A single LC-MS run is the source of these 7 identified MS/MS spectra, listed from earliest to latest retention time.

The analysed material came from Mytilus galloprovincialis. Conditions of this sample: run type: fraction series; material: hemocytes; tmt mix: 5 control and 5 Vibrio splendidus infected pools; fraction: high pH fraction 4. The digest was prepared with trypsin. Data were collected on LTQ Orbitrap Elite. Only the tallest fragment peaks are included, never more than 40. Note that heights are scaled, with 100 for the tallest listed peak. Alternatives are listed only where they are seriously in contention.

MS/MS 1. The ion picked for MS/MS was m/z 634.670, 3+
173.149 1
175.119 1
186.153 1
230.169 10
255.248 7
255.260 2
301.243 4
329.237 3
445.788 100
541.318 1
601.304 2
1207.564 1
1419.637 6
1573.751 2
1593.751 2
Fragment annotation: cleaved tag (230.17) | a1 (301.24) | b1 (329.24) | y11 (1573.75) | y5 (601.30) | y1 (175.12) | b3 (541.32)
Best hit: [+229.1629]-VPDK[+229.1629]ENC[+57.0215]PSNQR (0.90)
Intensity explained: 16%
Bond coverage: 4 of 11

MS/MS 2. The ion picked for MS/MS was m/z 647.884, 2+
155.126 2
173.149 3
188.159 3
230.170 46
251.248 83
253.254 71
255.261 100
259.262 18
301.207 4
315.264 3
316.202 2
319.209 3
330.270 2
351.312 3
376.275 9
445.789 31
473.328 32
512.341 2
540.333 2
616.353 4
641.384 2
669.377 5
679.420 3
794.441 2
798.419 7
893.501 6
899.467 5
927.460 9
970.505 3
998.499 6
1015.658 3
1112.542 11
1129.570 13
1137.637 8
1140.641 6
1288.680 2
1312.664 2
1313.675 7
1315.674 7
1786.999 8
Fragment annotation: cleaved tag (230.17) | a3 (473.33) | y1 (376.28) | b1 (301.21) | b4 (616.35) | y4 (679.42) | y5 (794.44)
Best hit: [+229.1629]-AVTDTTTK[+229.1629] (0.90)
Intensity explained: 19%
Bond coverage: 4 of 7
Species: Mytilus galloprovincialis

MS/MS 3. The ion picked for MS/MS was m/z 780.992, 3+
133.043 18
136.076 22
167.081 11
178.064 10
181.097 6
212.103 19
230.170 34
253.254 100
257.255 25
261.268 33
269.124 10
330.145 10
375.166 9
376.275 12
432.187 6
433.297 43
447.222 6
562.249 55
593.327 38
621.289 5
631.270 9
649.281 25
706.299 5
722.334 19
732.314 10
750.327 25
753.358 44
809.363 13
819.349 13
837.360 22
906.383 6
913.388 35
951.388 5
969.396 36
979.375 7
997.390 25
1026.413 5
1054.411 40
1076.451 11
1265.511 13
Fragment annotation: b3 (562.25) | y4 (753.36) | y2 (433.30) | b8 (1054.41) | y3 (593.33) | a7 (969.40) | y5 (913.39) | cleaved tag (230.17) | b7 (997.39) | b4 (649.28) | b5 (750.33) | b6 (837.36) | imm(Y) (136.08) | a5 (722.33) | PN internal (212.10) | imm(C(cam)) (133.04) | b10 (1265.51) | a6 (809.36) | b6-H2O (819.35) | y1 (376.28) | y6 (1076.45) | b5-H2O (732.31) | GPN internal (269.12) | b4-H2O (631.27) | PNY internal (375.17) | b7-H2O (979.38) | b2 (447.22) | GPNY internal (432.19) | a4 (621.29) | a8 (1026.41)
Best hit: [+229.1629]-GC[+57.0215]DSTSC[+57.0215]GPNYC[+57.0215]C[+57.0215]C[+57.0215]GK[+229.1629] (0.99)
Intensity explained: 75%
Bond coverage: 13 of 15
Species: Mytilus galloprovincialis

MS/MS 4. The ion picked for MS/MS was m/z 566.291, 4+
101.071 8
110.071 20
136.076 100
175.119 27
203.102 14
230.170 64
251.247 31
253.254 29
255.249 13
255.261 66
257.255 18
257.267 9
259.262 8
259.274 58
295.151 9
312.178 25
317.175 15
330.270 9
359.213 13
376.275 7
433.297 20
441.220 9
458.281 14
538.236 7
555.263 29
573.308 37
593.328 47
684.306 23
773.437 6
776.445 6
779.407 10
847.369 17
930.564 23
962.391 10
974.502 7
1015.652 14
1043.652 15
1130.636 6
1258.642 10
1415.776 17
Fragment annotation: imm(Y) (136.08) | cleaved tag (230.17) | b3 (573.31) | y4 (555.26) | y1 (175.12) | y2 (312.18) | b4 (930.56) | y5 (684.31) | imm(H) (110.07) | b8 (1415.78) | y6 (847.37) | b5 (1043.65) | b2 (458.28) | a5 (1015.65) | b1 (359.21) | y7 (962.39) | y2-NH3 (295.15) | y3 (441.22) | imm(Q) (101.07) | y4-NH3 (538.24)
Best hit: [+229.1629]-EVDK[+229.1629]IQEDYENEHR (0.99)
Intensity explained: 55%
Bond coverage: 12 of 13
Species: Mytilus galloprovincialis

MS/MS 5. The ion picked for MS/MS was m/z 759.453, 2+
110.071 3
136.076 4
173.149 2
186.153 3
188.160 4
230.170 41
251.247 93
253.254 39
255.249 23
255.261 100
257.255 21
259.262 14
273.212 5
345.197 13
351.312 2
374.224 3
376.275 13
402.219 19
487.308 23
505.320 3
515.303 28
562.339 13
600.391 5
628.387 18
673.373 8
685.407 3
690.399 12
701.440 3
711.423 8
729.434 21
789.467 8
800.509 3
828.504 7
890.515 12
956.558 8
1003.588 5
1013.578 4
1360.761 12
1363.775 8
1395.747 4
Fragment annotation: cleaved tag (230.17) | b3 (515.30) | a3 (487.31) | b5 (729.43) | b2 (402.22) | b4 (628.39) | b1 (345.20) | y1 (376.28) | y3 (562.34) | y6 (890.52) | y4 (690.40) | b7 (956.56) | y4-NH3 (673.37) | b5-H2O (711.42) | y5 (789.47) | b6 (828.50) | a4 (600.39) | b8 (1013.58) | y2 (505.32) | a6 (800.51) | a2 (374.22) | a5 (701.44)
Best hit: [+229.1629]-DGILTVQGEK[+229.1629] (0.99)
Intensity explained: 44%
Bond coverage: 9 of 9

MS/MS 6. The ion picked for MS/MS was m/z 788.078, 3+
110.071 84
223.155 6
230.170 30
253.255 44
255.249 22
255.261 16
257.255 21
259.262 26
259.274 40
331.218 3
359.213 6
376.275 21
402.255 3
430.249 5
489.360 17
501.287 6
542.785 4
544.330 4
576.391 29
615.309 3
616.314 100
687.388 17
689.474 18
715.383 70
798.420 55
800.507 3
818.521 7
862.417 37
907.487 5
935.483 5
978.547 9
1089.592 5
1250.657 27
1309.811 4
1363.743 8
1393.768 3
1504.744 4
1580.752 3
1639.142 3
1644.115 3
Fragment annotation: b4 (616.31) | imm(H) (110.07) | b5 (715.38) | b6-CH4SO (798.42) | b6 (862.42) | cleaved tag (230.17) | y3 (576.39) | y9 (1250.66) | y1 (376.28) | y4 (689.47) | a5 (687.39) | y2 (489.36) | y6 (978.55) | y10 (1363.74) | y5 (818.52) | b3 (501.29) | b1 (359.21) | b2 (430.25) | b7-CH4SO (935.48) | y5-H2O (800.51) | a1 (331.22) | a2 (402.26)
Best hit: [+229.1629]-EAADVM[+15.9949]HIGSQC[+57.0215]ELSLK[+229.1629] (0.99)
Intensity explained: 72%
Bond coverage: 14 of 16
Species: Mytilus galloprovincialis

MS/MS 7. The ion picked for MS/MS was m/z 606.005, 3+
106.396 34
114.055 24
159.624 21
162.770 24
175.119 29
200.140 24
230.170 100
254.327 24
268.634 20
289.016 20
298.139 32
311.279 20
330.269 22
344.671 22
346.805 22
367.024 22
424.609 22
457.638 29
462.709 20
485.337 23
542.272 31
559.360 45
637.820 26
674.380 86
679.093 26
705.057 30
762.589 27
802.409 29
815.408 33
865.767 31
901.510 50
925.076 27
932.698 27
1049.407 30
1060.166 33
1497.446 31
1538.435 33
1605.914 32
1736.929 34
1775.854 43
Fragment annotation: cleaved tag (230.17) | y6 (674.38) | y8 (901.51) | y5 (559.36) | y1 (175.12) | b5 (802.41) | b1 (114.06)
Best hit: [+42.0106]-ADTDK[+229.1629]LNIDSIIAR (0.90)
Intensity explained: 29%
Bond coverage: 6 of 13
Species: Mytilus galloprovincialis